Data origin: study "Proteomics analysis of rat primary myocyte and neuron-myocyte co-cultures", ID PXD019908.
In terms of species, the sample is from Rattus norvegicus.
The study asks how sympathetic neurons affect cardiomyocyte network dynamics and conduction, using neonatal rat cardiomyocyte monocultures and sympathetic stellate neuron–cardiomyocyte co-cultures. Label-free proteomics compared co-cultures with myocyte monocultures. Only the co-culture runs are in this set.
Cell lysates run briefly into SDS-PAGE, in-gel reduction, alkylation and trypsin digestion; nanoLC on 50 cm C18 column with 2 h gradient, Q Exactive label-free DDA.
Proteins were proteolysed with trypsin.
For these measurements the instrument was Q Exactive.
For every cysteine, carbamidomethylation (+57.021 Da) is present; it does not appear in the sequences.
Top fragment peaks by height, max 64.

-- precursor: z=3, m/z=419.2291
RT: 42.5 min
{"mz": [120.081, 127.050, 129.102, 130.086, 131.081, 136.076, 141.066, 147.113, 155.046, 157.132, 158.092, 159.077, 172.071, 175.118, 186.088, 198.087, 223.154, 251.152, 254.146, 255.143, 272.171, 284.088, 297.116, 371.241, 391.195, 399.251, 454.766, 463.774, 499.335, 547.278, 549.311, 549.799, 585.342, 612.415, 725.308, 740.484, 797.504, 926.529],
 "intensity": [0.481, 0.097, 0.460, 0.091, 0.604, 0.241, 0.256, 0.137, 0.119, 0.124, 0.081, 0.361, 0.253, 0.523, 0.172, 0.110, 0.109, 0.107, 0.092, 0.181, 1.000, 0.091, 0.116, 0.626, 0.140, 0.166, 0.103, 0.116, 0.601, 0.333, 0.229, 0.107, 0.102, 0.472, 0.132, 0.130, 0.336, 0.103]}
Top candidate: GTGNEGQLKVPR
Reliability: 0.99
Mods: none
Molecular formula: C52H90N18O18
Calculated monoisotopic mass: 1254.6680 Da
Mass error: -2.0 ppm
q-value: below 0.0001
Source protein: Beta-glucuronidase (Gusb, P06760)
Order not fixed by the main ion series: G1-T2, G3-N4
Assigned peaks:
131.081  a2
141.066  b2-H2O
158.092  y1-NH3
159.077  b2
172.071  int(GN)
175.118  y1
186.088  int(GQ)
198.087  b3-H2O
255.143  y2-NH3
272.171  y2
371.241  y3
399.251  y7²⁺
454.766  y8-H2O²⁺
463.774  y8²⁺
499.335  y4
549.311  y10²⁺
612.415  y5
740.484  y6
797.504  y7
926.529  y8